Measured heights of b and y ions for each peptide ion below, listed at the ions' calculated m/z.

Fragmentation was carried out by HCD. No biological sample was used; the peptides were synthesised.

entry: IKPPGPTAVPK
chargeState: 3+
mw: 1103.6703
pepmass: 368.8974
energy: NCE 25
Peak	m/z	int (%)	ion
1	147.11	9	y1
2	242.19	10	b2
3	244.17	94	y2
4	247.16	2	b5^2+
5	295.69	2	b6^2+
6	306.69	31	y6^2+
7	343.23	9	y3
8	346.21	1	b7^2+
9	381.73	2	b8^2+
10	383.73	14	y8^2+
11	414.27	17	y4
12	432.25	99	y9^2+
13	493.31	12	b5
14	496.30	100	y10^2+
15	515.32	25	y5
16	612.37	9	y6
17	669.39	7	y7
18	762.45	5	b8
19	766.45	29	y8
20	861.52	2	b9
21	863.50	10	y9
$$$$

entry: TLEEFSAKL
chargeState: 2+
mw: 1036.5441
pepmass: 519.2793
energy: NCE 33
Peak	m/z	int (%)	ion
1	132.10	5	y1
2	215.14	57	b2
3	260.20	35	y2
4	283.17	2	y5^2+
5	331.23	15	y3
6	344.18	7	b3
7	418.27	23	y4
8	468.76	2	y8^2+
9	473.22	3	b4
10	565.33	28	y5
11	694.38	30	y6
12	823.42	100	y7
13	936.50	9	y8
$$$$

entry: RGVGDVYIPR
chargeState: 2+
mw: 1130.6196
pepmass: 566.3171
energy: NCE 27
Peak	m/z	int (%)	ion
1	175.12	16	y1
2	272.17	16	y2
3	370.22	2	b4
4	479.26	3	b9^2+
5	485.25	96	b5
6	548.32	4	y4
7	584.32	8	b6
8	647.39	100	y5
9	747.38	15	b7
10	819.44	4	y7
11	860.46	43	b8
12	918.50	3	y8
13	975.53	25	y9
$$$$

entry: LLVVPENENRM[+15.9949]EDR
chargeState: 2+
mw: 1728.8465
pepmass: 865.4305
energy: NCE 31
Peak	m/z	int (%)	ion
1	175.12	86	y1
2	227.18	95	b2
3	290.15	51	y2
4	326.24	100	b3
5	425.31	15	b4
6	540.23	18	y8^2+
7	653.28	46	y10^2+
8	702.81	20	y11^2+
9	752.35	19	y12^2+
10	1305.55	10	y10
11	1440.72	16	b12
12	1555.74	28	b13
$$$$

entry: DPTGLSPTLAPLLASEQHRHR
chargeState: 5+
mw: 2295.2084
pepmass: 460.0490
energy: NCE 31
Peak	m/z	int (%)	ion
1	175.12	16	y1
2	213.09	3	b2
3	303.17	2	y4^2+
4	312.18	6	y2
5	314.13	3	b3
6	317.16	2	y7^3+
7	340.84	2	y8^3+
8	367.20	7	y5^2+
9	371.16	5	b4
10	431.72	6	y6^2+
11	448.58	11	y11^3+
12	475.24	43	y7^2+
13	484.24	11	b5
14	510.76	100	y8^2+
15	567.30	52	y9^2+
16	571.27	12	b6
17	605.34	2	y4
18	623.84	15	y10^2+
19	662.35	2	b19^3+
20	672.37	24	y11^2+
21	707.89	10	y12^2+
22	764.43	5	y13^2+
23	769.37	3	b8
24	814.95	4	y14^2+
25	882.46	3	b9
26	953.49	3	b10
$$$$

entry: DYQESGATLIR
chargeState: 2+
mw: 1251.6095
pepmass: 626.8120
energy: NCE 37
Peak	m/z	int (%)	ion
1	175.12	44	y1
2	279.10	24	b2
3	288.20	15	y2
4	401.29	13	y3
5	407.16	12	b3
6	502.33	25	y4
7	536.20	4	b4
8	573.37	16	y5
9	630.39	50	y6
10	717.43	100	y7
11	846.47	81	y8
12	974.53	26	y9
$$$$

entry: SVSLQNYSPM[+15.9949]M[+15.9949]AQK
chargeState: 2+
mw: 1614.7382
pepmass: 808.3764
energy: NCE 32
Peak	m/z	int (%)	ion
1	147.11	16	y1
2	187.11	66	b2
3	274.14	77	b3
4	275.17	9	y2
5	346.21	17	y3
6	387.22	12	b4
7	412.69	3	y7^2+
8	493.24	15	y4
9	515.28	8	b5
10	615.27	4	y10^2+
11	629.33	6	b6
12	640.28	6	y5
13	671.81	1	y11^2+
14	737.33	100	y6
15	792.39	6	b7
16	824.36	87	y7
17	879.42	1	b8
18	987.43	38	y8
19	1101.47	48	y9
20	1229.53	13	y10
21	1342.61	3	y11
22	1429.65	4	y12
$$$$

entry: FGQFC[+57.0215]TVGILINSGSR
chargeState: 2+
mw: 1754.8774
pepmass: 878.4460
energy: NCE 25
Peak	m/z	int (%)	ion
1	175.12	3	y1
2	319.17	2	y3
3	333.16	26	b3
4	406.20	7	y4
5	480.22	12	b4
6	520.25	30	y5
7	633.33	23	y6
8	640.25	6	b5
9	712.37	3	y13^2+
10	741.30	4	b6
11	746.42	49	y7
12	776.40	7	y14^2+
13	804.91	3	y15^2+
14	840.37	13	b7
15	859.50	14	y8
16	897.39	3	b8
17	916.52	100	y9
18	1010.48	14	b9
19	1015.59	27	y10
20	1116.64	26	y11
21	1123.56	11	b10
22	1236.64	6	b11
23	1276.67	25	y12
24	1423.74	17	y13
$$$$

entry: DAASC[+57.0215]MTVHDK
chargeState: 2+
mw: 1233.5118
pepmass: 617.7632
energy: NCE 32
Peak	m/z	int (%)	ion
1	147.11	10	y1
2	187.07	100	b2
3	258.11	38	b3
4	262.14	21	y2
5	345.14	9	b4
6	399.20	50	y3
7	445.70	17	y7^2+
8	489.21	27	y8^2+
9	498.27	16	y4
10	505.17	1	b5
11	524.73	32	y9^2+
12	560.25	7	y10^2+
13	599.31	34	y5
14	730.36	41	y6
15	890.39	44	y7
16	973.39	2	b9
17	977.42	80	y8
18	1048.46	30	y9
19	1088.41	3	b10
$$$$